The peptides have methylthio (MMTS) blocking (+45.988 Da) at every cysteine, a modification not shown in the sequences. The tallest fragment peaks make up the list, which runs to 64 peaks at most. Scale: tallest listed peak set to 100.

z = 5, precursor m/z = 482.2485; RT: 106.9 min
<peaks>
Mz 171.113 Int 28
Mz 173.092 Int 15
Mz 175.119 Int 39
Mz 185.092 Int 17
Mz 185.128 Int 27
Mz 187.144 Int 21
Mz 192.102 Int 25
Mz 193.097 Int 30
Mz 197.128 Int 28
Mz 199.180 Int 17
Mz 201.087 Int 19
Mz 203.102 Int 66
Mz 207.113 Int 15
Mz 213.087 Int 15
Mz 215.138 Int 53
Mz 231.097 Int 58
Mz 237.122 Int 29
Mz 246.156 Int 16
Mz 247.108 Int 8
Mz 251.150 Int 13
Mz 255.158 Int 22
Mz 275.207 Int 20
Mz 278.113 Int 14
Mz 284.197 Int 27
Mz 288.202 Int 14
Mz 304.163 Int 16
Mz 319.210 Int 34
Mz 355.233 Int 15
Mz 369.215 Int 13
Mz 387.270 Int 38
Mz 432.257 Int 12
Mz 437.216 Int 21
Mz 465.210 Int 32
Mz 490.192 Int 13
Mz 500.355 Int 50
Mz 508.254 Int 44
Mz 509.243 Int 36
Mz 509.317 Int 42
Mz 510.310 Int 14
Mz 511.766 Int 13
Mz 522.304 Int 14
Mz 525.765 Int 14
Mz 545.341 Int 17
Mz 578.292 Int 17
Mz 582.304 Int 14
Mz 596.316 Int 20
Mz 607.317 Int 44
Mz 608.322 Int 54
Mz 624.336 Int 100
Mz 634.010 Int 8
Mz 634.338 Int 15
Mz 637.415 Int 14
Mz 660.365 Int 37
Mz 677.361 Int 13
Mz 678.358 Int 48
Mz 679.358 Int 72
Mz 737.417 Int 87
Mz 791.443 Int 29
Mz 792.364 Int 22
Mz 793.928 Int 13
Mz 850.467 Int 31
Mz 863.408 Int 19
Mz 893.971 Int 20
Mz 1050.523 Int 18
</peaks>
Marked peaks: 246.156 [y4-H2O 2+], 255.158 [y4 2+], 275.207 [y2], 278.113 [b3], 369.215 [y6 2+], 490.192 [b5-H2O], 596.316 [y15 3+], 624.336 [y5], 634.010 [y16 3+], 737.417 [y6], 793.928 [y13 2+], 893.971 [y15 2+]
First choice: GGYTEIAELHKNDELLDSFKK
Assignment confidence: 0.90
Mods: none | Molecular formula: C107H167N27O36 | Calculated monoisotopic mass: 2406.2067 Da | Mass error: -0.2 ppm | Matched intensity: 19% | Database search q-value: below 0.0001 | Source protein: Monothiol glutaredoxin-7 (GRX7, P38068) | Protein positions: 166-186 | Measured neutral mass: 2406.206 Da | Order not fixed by the main ion series: G1-Y3, T4-E5, A7-E8, L9-L15, S18-F19

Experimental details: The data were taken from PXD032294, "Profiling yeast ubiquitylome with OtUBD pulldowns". The sample comes from Saccharomyces cerevisiae. Experimental condition: material: whole cell lysate, affinity pulldown eluate; medium: YPD; time: mid-exponential phase. Proteolytic enzyme: trypsin. Spectrometer: Q Exactive.